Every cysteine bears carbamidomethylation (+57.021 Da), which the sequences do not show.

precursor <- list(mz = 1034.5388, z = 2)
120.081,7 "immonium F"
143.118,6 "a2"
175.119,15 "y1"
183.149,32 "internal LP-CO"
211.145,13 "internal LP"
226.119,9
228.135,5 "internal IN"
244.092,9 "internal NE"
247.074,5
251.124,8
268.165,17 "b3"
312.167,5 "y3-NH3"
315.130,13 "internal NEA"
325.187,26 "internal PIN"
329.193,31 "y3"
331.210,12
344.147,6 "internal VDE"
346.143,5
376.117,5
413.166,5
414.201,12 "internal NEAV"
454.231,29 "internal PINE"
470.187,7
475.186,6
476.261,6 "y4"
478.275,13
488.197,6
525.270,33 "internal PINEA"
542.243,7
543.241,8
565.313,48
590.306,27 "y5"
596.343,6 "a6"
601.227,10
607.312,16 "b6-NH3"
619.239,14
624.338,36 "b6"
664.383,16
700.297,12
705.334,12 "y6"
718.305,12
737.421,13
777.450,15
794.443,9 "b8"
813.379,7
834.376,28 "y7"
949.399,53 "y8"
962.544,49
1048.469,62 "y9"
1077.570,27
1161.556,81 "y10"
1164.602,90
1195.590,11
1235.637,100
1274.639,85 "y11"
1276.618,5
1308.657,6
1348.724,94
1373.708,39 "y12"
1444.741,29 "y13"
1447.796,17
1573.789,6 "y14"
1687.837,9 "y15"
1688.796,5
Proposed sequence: GLPINEAVILVDEDNFPGR - 99%
Chemical formula: C92H146N24O30 | Calculated mass: 2067.0637 Da | Mass error: -0.3 ppm | Cleavages seen: 15 of 18 | Measured neutral mass: 2067.063 Da | Stretches of unproven order: G1-P3, P17-G18

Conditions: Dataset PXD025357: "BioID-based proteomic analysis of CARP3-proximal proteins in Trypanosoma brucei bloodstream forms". The sample originates from Trypanosoma brucei. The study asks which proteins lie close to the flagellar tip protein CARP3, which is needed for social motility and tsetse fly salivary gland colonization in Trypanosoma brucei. Sample details: material: cells; time: bloodstream form. The proteins underwent trypsin digestion. Spectrometer: Q Exactive. The software merged each recognised isotope cluster into one peak at charge 1.